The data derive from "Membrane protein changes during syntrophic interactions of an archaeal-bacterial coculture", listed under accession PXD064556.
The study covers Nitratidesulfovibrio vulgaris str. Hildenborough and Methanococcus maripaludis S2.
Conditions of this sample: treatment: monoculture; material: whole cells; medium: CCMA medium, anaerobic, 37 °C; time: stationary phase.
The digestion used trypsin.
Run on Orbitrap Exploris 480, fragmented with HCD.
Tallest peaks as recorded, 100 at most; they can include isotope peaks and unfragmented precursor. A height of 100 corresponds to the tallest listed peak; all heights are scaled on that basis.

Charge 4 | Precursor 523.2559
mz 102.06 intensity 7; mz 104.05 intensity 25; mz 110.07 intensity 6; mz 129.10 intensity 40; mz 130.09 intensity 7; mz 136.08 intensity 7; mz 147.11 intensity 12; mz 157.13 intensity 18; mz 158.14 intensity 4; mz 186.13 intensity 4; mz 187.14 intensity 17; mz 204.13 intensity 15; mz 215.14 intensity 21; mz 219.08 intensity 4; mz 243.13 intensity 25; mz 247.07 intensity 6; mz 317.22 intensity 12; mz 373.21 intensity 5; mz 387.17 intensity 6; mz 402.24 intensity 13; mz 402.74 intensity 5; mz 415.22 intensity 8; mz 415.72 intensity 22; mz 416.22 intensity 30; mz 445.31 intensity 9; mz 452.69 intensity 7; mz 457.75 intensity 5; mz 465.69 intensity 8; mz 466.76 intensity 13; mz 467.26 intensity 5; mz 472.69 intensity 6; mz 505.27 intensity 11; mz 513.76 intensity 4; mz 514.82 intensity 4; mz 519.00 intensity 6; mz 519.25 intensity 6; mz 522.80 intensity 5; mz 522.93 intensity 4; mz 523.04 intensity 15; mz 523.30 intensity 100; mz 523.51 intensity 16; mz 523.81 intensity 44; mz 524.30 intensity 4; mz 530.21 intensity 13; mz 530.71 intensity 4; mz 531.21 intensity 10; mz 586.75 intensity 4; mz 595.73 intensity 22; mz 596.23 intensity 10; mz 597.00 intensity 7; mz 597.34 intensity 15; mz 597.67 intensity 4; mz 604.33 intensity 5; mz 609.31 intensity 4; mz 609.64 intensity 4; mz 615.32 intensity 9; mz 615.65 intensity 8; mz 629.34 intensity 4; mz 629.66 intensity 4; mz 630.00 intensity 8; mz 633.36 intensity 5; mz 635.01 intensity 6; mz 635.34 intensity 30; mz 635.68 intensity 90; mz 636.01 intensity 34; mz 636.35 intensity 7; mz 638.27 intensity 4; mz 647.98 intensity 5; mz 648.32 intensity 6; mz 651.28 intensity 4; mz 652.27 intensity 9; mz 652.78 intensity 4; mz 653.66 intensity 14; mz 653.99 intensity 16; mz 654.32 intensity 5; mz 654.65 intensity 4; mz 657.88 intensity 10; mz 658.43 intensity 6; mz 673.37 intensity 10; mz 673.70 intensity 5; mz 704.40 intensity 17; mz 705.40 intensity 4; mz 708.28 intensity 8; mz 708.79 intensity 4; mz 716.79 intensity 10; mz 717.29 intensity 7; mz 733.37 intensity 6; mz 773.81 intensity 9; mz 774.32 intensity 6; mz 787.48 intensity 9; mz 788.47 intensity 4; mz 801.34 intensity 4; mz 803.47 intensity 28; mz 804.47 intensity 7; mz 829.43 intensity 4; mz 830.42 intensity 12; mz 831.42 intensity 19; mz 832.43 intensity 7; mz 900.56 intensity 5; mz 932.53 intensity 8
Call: MDYDRNHEEIENVKIGK, probability 0.99
Mods: none; Calculated monoisotopic mass: 2088.9899 Da; Precursor mass error: +2.2 ppm; Bonds covered: 10 of 16; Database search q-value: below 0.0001; From protein: Methanogenesis marker protein 7 (MMP0421, Q6M050); Residues: 253-269; Organism: Methanococcus maripaludis; Order not shown by the fragments: Y3-E9
Fragment assignments: y1 at 147.11 | y2 at 204.13 | y3 at 317.22 | y4 at 445.31 | y6 at 658.43 | y7 at 787.48 | y8 at 900.56 | y15 3+ at 615.32 | y16 3+ at 653.66 | b2 at 247.07 | b9 2+ at 595.73 | b10 2+ at 652.27 | b11 2+ at 716.79 | b12 2+ at 773.81 | y1-H2O at 129.10 | y1-NH3 at 130.09 | y2-H2O at 186.13 | b11-NH3 2+ at 708.28 | a2 at 219.08 | p-NH3 4+ at 519.00 | imm E at 102.06 | imm M at 104.05 | imm H at 110.07 | imm Y at 136.08 | p-NH3 4+ isotope at 519.25 | b9 2+ isotope at 596.23 | y15 3+ isotope at 615.65 | b10 2+ isotope at 652.78 | y16 3+ isotope at 653.99 | b11 2+ isotope at 717.29 | b12 2+ isotope at 774.32 | y7 isotope at 788.47